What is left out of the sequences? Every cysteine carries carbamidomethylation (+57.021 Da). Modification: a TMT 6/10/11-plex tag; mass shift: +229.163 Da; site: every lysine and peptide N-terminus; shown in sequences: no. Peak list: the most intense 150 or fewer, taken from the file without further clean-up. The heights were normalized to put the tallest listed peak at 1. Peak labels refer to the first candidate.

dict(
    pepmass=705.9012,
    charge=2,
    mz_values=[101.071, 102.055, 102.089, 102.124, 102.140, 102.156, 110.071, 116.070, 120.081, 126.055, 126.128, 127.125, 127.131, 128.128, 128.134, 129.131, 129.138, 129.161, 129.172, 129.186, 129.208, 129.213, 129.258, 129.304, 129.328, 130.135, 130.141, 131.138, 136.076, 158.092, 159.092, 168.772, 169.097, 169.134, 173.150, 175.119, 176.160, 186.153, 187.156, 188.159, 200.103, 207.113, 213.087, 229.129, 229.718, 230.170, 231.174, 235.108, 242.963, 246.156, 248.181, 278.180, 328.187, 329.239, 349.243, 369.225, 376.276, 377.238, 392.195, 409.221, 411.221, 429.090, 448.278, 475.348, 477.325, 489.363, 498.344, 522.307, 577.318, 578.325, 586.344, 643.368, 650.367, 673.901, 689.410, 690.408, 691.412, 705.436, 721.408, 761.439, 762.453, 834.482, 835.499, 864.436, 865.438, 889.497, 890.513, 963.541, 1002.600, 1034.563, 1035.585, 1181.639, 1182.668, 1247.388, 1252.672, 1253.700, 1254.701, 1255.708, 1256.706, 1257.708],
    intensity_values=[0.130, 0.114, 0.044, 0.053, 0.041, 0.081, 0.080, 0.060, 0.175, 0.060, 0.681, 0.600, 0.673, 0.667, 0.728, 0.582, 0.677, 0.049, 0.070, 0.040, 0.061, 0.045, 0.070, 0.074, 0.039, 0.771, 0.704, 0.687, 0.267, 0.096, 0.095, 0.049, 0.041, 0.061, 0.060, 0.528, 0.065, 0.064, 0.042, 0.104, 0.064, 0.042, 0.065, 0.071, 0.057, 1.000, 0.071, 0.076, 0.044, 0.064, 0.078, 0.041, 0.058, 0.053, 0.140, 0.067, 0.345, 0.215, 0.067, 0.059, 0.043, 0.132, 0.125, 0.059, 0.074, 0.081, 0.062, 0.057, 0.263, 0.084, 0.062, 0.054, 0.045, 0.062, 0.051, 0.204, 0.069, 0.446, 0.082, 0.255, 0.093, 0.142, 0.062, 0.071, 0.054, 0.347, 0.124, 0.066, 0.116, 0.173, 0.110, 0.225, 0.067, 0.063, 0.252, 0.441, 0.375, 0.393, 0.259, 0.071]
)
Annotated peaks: 175.119 is y1; 246.156 is y2; 409.221 is y3; 522.307 is y4; 650.367 is y5; 721.408 is y6; 834.482 is y7; 963.541 is y8; 1034.563 is y9; 377.238 is b1; 448.278 is b2; 577.318 is b3; 690.408 is b4; 761.439 is b5; 889.497 is b6; 1002.600 is b7; 158.092 is y1-NH3; 229.129 is y2-NH3; 392.195 is y3-NH3; 349.243 is a1; 101.071 is immonium Q; 102.055 is immonium E; 120.081 is immonium F; 136.076 is immonium Y; 230.170 is tag ion; 126.128 is reporter; 127.125 is reporter; 127.131 is reporter; 128.128 is reporter; 128.134 is reporter; 129.131 is reporter; 129.138 is reporter; 130.135 is reporter; 130.141 is reporter; 131.138 is reporter; 231.174 is tag ion 13C; 578.325 is b3 13C; 691.412 is b4 13C
Call: FAELAQIYAR, confident, 99%
Modifications: only the fixed ones; Formula: C63[13C]4H104N15[15N]O17; Precursor error: +0.6 ppm; Matched intensity: 65%; Protein: Omega-amidase NIT2 (Nit2, Q497B0); Position in protein: 158-167; Taxon: Rattus norvegicus; Measured neutral mass: 1409.788 Da

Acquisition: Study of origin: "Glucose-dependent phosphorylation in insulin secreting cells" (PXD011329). Sample source (organism): Rattus norvegicus. Sample details: strain: INS-1E; material: cell lysate; medium: Krebs-Ringer bicarbonate HEPES buffer; multiplexed conditions: high glucose 16.7 mM and low glucose 2.5 mM at 5, 30 and 60 min. Digestion: trypsin. Spectra from LTQ Orbitrap Elite.